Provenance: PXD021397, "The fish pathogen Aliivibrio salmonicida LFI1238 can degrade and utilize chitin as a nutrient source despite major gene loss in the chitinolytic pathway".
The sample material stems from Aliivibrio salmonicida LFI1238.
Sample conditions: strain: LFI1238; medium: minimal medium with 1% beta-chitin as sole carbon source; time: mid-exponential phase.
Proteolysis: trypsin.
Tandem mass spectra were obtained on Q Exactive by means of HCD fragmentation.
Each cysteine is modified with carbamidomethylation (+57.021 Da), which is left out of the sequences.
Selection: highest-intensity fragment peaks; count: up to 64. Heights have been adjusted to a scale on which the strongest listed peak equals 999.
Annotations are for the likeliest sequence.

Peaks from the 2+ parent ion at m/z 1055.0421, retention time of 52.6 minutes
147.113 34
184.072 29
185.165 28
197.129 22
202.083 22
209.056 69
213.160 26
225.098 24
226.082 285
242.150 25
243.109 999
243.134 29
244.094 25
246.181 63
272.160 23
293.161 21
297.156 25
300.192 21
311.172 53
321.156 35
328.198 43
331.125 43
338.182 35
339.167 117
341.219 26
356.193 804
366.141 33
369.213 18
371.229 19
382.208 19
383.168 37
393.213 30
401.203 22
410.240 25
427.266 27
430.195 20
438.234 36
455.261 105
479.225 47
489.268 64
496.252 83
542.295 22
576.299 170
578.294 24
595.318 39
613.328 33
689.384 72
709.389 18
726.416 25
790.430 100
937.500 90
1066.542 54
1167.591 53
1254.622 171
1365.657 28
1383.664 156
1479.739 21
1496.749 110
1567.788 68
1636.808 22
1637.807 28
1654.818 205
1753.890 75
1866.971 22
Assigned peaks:
y1	147.113
y2	246.181
y4	489.268
y5	576.299
y6	689.384
y7	790.430
y8	937.500
y9	1066.542
y10	1167.591
y11	1254.622
y12	1383.664
y13	1496.749
y14	1567.788
y15	1654.818
y16	1753.890
y17	1866.971
b2	243.109
b3	356.193
b4	455.261
b5	542.295
b6	613.328
b7	726.416
y12-H2O	1365.657
y15-H2O	1636.808
b2-H2O	225.098
b2-NH3	226.082
b3-H2O	338.182
b3-NH3	339.167
b4-NH3	438.234
b6-H2O	595.318
b7-NH3	709.389
a3	328.198
a4	427.266
int SN-H2O	184.072
int LV-CO	185.165
int SN	202.083
int LV	213.160
int QL	242.150
int LE	243.134
int NE	244.094
int SAL	272.160
int LVS	300.192
int SNE	331.125
int QLV	341.219
int LVSA	371.229
int SALE	401.203
int SNEV	430.195
y15-H2O isotope	1637.807
Top hit: NQLVSALESTEFTLSNEVK
Reliability: near certain
Modified residues: none; Elemental formula: C91H149N23O34; Monoisotopic mass: 2108.0637 Da; Explained intensity: 89%; Bonds covered: 16 of 18; Source protein: Periplasmic chaperone PpiD (VSAL_I0823, B6EHK8); Neutral mass: 2108.070 Da; Order taken from the database: N1-Q2, N16-E17